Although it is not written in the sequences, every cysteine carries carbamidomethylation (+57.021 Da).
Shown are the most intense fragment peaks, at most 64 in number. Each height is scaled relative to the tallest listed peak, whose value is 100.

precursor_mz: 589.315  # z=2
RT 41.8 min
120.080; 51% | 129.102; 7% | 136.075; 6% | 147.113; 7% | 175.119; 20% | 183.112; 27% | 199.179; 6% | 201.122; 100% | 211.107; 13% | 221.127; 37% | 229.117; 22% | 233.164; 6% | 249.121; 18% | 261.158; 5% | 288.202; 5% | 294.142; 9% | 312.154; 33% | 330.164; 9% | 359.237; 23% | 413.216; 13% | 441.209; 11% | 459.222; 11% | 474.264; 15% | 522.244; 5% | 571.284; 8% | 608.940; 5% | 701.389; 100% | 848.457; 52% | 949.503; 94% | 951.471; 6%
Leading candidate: EVTFINDAIR
Chance of being right: 99%
Mods: none
Formula: C52H84N14O17
Calculated monoisotopic mass: 1176.6139 Da
Share of listed intensity explained: 86%
Protein match: Spliceosome-associated protein CWC15 homolog (cwc-15, O45766)
Residues: 208-217
Measured neutral mass: 1176.615 Da
Labelled peaks:
mz,ion
120.080,F immonium
175.119,y1
201.122,a2
211.107,b2-H2O
221.127,int. TF-CO
229.117,b2
233.164,int. FI-CO
249.121,int. TF
261.158,int. FI
288.202,y2
312.154,b3-H2O
330.164,b3
359.237,y3
459.222,b4-H2O
474.264,y4
571.284,y5-NH3
701.389,y6
848.457,y7
949.503,y8

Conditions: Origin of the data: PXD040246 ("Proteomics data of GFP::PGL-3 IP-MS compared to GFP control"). In terms of species, the sample is from Caenorhabditis elegans. The sample: material: embryos; treatment: heat stress (26 °C); extract: GFP-Trap immunoprecipitation. Proteolytic enzyme: trypsin. MS/MS on Orbitrap Exploris 480, fragmentation by HCD.